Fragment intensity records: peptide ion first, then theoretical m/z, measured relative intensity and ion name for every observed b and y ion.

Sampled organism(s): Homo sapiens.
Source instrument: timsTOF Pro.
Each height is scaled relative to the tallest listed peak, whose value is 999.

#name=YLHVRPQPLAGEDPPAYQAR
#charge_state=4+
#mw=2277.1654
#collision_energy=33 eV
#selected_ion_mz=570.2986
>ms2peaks
374.2146 314 y3, 401.7140 715 y7^2, 447.7509 796 b7^2, 496.2773 493 b8^2,
537.2780 253 y4, 552.8193 999 b9^2, 588.3378 641 b10^2, 608.3151 321 y5,
616.8486 487 b11^2, 669.3831 518 b5, 705.3679 407 y6, 738.8834 506 b13^2,
802.4206 487 y7, 894.4944 240 b7, 1175.6683 395 b10

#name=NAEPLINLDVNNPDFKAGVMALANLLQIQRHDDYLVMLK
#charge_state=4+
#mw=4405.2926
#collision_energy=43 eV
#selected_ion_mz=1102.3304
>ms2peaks
315.1299 906 b3, 412.1827 535 b4, 525.2667 649 b5, 638.3508 457 b6,
752.3937 507 b7, 865.4778 799 b8, 886.4798 64 y14^2, 1077.0385 999 b20^2,
1127.6224 357 y19^2, 1289.6671 835 y10

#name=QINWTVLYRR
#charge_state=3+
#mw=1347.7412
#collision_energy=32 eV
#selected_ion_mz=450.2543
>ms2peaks
304.1874 999 y4^2, 404.2454 811 y6^2, 494.2834 630 y3, 497.2851 688 y7^2,
554.3065 963 y8^2, 607.3674 456 y4, 610.8486 485 y9^2, 807.4835 420 y6

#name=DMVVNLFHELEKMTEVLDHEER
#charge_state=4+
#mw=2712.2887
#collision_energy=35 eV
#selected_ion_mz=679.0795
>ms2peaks
247.0747 475 b2, 346.1431 999 b3, 433.2041 604 y3, 570.2631 508 y4,
685.2900 274 y5, 798.3741 435 y6, 879.4224 451 y14^2, 897.4424 435 y7,
1026.4851 749 y8, 1078.0281 548 y17^2, 1127.5327 258 y9

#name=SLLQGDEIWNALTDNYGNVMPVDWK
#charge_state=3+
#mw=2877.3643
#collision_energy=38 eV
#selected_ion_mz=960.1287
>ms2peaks
442.2660 999 b4, 448.2191 822 y3, 644.3402 978 y5, 775.3807 780 y6,
856.4411 780 b8, 1045.5135 94 y9